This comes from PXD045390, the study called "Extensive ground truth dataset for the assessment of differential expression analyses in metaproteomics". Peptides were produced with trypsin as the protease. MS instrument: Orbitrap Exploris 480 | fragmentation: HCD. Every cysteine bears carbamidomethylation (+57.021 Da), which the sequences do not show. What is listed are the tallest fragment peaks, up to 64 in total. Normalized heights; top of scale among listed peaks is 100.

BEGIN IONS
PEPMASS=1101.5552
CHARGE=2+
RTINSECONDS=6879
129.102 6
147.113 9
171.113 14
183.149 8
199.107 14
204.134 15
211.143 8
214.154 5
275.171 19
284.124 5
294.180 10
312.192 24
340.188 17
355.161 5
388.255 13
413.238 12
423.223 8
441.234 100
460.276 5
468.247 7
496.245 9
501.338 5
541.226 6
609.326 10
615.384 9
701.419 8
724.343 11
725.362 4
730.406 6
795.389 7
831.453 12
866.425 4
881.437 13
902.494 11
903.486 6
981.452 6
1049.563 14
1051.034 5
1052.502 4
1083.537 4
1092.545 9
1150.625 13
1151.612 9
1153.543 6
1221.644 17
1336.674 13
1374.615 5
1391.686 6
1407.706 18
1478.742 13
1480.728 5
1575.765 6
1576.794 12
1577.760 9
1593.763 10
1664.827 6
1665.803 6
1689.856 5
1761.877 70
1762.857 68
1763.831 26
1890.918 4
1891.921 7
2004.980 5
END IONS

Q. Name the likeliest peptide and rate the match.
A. TPLEPADAADATFATDNLLAGK
Match confidence: 0.99

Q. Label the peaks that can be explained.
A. 147.113 = y1, 204.134 = y2, 275.171 = y3, 388.255 = y4, 501.338 = y5, 615.384 = y6, 730.406 = y7, 831.453 = y8, 902.494 = y9, 1049.563 = y10, 1150.625 = y11, 1221.644 = y12, 1336.674 = y13, 1407.706 = y14, 1478.742 = y15, 1593.763 = y16, 1664.827 = y17, 1761.877 = y18, 881.437 = y18(2+), 1890.918 = y19, 1051.034 = y21(2+), 199.107 = b2, 312.192 = b3, 441.234 = b4, 609.326 = b6, 724.343 = b7, 795.389 = b8, 866.425 = b9, 981.452 = b10, 1052.502 = b11, 1153.543 = b12, 129.102 = y1-H2O, 1575.765 = y16-H2O, 294.180 = b3-H2O, 423.223 = b4-H2O, 171.113 = a2, 413.238 = a4, 1092.545 = precursor-H2O(2+), 183.149 = internal-PL-CO, 211.143 = internal-PL, 284.124 = internal-PAD, 340.188 = internal-PLE, 355.161 = internal-PADA, 541.226 = internal-PADAAD, 1891.921 = y19 isotope

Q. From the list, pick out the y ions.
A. y1, y2, y3, y4, y5, y6, y7, y8, y9, y10, y11, y12, y13, y14, y15, y16, y17, y18, y19 and y21.

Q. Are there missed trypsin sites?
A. Count: 0.

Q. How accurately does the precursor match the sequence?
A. The computed m/z is 1101.5499; the error is therefore +4.8 ppm.

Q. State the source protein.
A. Solute-binding component of ABC transporter (RL0489, Q1MM20, Rhizobium johnstonii), residues 116 to 137 (shared; other genes: 12).